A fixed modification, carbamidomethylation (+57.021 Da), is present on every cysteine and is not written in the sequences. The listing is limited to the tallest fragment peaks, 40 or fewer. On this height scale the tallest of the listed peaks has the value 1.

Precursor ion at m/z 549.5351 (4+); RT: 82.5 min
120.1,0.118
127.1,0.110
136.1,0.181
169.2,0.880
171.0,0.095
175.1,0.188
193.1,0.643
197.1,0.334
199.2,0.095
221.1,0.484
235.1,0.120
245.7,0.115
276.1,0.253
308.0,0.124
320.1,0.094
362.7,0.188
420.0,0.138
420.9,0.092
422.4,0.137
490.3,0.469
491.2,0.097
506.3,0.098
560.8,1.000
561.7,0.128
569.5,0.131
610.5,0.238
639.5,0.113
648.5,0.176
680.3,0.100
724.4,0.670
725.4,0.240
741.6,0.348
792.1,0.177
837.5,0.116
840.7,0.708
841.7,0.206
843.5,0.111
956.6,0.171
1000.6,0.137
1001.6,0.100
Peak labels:
m/z 120.1: Imm-F
m/z 136.1: Imm-Y
m/z 175.1: y1
m/z 193.1: a2
m/z 197.1: y3++
m/z 221.1: b2
m/z 245.7: y4++
m/z 320.1: b3
m/z 362.7: y6++
m/z 490.3: y4
m/z 491.2: y4 isotope
m/z 560.8: y14+++
m/z 569.5: y9++ or b15+++
m/z 639.5: y11-H2O++
m/z 648.5: y11++
m/z 680.3: b12++
m/z 724.4: y6
m/z 725.4: y6 isotope
m/z 741.6: y12++
m/z 792.1: y13++
m/z 837.5: y7
m/z 840.7: y14++
m/z 1000.6: y8
m/z 1001.6: y8 isotope
Rank 1: GYVPVPTWSAHYIPHPAFR (confidence 0.99)
Chemical formula: C107H147N27O24
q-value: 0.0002

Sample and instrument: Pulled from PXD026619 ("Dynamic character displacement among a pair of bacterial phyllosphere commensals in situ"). Species listed for the study: Rhizobium sp. Leaf68 and Sphingomonas sp. Leaf257. The digest was prepared with trypsin. Measured on Orbitrap Fusion (HCD). Low-resolution MS/MS; allow 0.5 m/z on fragment masses.